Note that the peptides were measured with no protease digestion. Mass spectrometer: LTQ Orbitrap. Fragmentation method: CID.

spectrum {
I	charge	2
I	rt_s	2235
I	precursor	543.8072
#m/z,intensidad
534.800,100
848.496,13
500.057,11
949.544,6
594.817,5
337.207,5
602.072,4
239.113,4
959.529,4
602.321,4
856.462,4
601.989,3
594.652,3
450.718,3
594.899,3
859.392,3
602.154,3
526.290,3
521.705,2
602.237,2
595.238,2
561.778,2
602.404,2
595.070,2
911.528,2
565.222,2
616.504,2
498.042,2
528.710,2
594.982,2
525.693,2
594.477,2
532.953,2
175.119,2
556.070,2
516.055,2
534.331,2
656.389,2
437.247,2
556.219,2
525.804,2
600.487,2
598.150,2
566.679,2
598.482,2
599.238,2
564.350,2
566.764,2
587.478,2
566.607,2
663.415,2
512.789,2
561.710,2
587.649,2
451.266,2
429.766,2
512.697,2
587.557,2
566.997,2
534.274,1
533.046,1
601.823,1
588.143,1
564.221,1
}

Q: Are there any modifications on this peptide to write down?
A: The answer is no.

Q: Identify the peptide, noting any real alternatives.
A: HTGQVIIYR (firm)

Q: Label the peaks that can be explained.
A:
mz,ion
175.119,y1
239.113,b2
451.266,y3
534.800,precursor-H2O(2+)
564.350,y4
663.415,y5
848.496,y7
949.544,y8

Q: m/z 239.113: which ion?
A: At m/z 239.113: b2, corresponding to the first 2 residues (HT), charge 1+.

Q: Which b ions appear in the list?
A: b2.

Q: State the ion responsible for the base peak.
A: m/z: 534.800 | Ion: precursor-H2O(2+) | Description: the whole peptide after loss of water

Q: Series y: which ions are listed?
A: y1, y3, y4, y5, y7 and y8.